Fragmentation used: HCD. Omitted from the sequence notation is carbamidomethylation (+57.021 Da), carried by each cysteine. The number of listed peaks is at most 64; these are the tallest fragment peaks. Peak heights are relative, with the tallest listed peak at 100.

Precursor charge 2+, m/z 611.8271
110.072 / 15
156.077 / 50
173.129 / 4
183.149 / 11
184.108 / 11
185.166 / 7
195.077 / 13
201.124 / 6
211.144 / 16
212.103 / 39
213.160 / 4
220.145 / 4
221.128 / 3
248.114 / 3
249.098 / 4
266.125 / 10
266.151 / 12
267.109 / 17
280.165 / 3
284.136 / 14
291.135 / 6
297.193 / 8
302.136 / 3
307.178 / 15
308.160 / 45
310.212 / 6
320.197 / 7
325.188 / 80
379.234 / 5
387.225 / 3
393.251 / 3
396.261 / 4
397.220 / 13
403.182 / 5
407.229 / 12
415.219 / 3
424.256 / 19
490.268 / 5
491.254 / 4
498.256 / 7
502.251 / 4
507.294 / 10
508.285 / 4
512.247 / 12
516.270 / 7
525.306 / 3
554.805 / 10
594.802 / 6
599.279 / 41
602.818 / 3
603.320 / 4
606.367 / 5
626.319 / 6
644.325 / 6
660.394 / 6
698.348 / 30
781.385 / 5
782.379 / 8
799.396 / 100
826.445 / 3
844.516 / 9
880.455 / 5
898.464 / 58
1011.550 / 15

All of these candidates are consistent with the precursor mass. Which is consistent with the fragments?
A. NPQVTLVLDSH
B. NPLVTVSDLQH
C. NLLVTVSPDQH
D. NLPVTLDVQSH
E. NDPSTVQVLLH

NPLVTVSDLQH, listed as B. The b and y ions that match come to 4 for A, 14 for B, 4 for C, 9 for D and 2 for E.

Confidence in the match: 99%
Fragment matches:
ion	m/z
y1	156.077
y2	284.136
y3	397.220
y4	512.247
y5	599.279
y6	698.348
y7	799.396
y8	898.464
y9	1011.550
y10++	554.805
b2	212.103
b3	325.188
b4	424.256
b5	525.306
y2-H2O	266.125
y2-NH3	267.109
y5-H2O++	291.135
y7-H2O	781.385
y8-H2O	880.455
b2-NH3	195.077
b3-H2O	307.178
b3-NH3	308.160
b4-NH3	407.229
b5-H2O	507.294
b6-H2O	606.367
a2	184.108
a3	297.193
a4	396.261
parent-H2O++	602.818
internal VT-CO	173.129
internal PL-CO	183.149
internal LV-CO	185.166
internal VT	201.124
internal PL	211.144
internal LV	213.160
internal VSD	302.136
internal PLV	310.212
internal VTVS	387.225
internal TVSD	403.182
internal VSDL	415.219
imm(H)	110.072
parent-H2O++ isotope	603.320